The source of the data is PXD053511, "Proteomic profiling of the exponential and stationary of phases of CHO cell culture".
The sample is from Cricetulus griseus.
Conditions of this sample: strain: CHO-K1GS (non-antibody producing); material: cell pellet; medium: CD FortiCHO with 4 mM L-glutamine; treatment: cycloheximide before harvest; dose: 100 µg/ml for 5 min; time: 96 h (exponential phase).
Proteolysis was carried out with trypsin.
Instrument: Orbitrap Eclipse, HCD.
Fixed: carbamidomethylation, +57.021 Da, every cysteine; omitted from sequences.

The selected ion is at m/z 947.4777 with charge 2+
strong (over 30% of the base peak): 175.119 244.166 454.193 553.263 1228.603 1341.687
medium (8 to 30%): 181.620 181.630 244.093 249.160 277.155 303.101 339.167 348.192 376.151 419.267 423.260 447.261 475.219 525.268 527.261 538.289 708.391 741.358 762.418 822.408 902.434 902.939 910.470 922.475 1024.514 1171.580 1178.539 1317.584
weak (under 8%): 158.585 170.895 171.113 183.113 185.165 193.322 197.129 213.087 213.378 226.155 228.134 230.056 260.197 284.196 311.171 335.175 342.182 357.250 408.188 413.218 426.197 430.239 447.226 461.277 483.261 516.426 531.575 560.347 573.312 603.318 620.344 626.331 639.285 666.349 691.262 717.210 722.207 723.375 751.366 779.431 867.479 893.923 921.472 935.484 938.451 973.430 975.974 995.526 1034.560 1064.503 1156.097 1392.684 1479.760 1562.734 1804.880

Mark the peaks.
260.20 = y2 +LK; 423.26 = y3 +Y; 538.29 = y4 +D; 708.39 = y6 +GL; 779.43 = y7 +A; 910.47 = y8 +M; 1024.51 = y9 +N; 1171.58 = y10 +F; 1228.60 = y11 +G; 1341.69 = y12 +I; 339.17 = b3 +[Gln->pyro-Glu]-QVQ; 454.19 = b4 +D; 553.26 = b5 +V; 666.35 = b6 +I; 723.38 = b7 +G; 447.23 = y8-NH3 2+; 183.11 = a2; 311.17 = a3; 426.20 = a4; 525.27 = a5; 171.11 = internal-IG; 228.13 = internal-VQ; 244.09 = internal-QD

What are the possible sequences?
1) [Gln->pyro-Glu]-QVQDVIGFNMAGLDYLK (very high, 99%)
Another precursor seems to contribute: YLAVIPDYVPPFANVDMDTLDMIPK [z=3] - 244.17 = y2; 277.16 = b2; 348.19 = b3; 357.25 = y3; 447.26 = b4; 560.35 = b5; 603.32 = y5; 935.48 = b8; 1034.56 = b9; 1178.54 = y10